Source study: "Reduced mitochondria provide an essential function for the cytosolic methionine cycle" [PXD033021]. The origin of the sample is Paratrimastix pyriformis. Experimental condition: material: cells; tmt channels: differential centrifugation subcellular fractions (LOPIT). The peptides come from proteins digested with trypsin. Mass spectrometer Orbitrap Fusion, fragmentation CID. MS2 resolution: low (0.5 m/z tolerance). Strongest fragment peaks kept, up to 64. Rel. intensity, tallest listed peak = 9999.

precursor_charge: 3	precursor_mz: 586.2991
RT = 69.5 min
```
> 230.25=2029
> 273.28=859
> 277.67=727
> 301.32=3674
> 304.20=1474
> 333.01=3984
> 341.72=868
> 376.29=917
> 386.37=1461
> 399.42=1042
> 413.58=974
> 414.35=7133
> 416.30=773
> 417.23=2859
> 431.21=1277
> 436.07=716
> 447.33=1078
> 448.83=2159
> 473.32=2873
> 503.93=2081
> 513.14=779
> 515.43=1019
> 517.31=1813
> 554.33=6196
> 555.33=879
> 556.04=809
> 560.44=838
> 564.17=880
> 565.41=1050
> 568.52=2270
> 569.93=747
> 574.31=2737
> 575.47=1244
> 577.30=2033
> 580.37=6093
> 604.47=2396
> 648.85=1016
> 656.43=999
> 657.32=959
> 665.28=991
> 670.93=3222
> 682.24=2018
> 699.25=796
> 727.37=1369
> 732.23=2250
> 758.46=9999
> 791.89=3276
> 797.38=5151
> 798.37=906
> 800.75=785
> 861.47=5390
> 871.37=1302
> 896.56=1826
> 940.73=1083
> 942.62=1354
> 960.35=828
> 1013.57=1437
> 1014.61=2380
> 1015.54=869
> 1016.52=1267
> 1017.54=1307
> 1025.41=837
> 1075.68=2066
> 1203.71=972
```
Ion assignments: 304.20 is y2 +Q[Deamidated]R, 417.23 is y3 +L, 554.33 is y4 +H, 277.67 is y4^2, 682.24 is y5 +Q, 341.72 is y5^2, 797.38 is y6 +D, 399.42 is y6^2, 896.56 is y7 +V, 448.83 is y7^2, 1025.41 is y8 +E, 513.14 is y8^2, 577.30 is y9^2 +Q, 414.35 is y10^3 +S, 416.30 is b1 +[TMT6plex]-W, 517.31 is b2 +T, 604.47 is b3 +S, 732.23 is b4 +Q, 861.47 is b5 +E, 960.35 is b6 +V, 1075.68 is b7 +D, 1203.71 is b8 +Q, 670.93 is b9^2 +H, 727.37 is b10^2 +L, 791.89 is b11^2 +Q[Deamidated], 665.28 is y5-NH3, 580.37 is precursor-H2O^3, 555.33 is y4 iso1, 798.37 is y6 iso1
Proposed peptide: [TMT6plex]-WTSQEVDQHLQ[Deamidated]R 99%
Elemental formula: C73[13C]4H118N21[15N]O25 | Monoisotopic mass: 1755.8743 Da | Error: +0.7 ppm | Cleavages seen: 11 of 11 | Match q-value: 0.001 | Protein's organism: Paratrimastix pyriformis | Observed mass: 1755.875 Da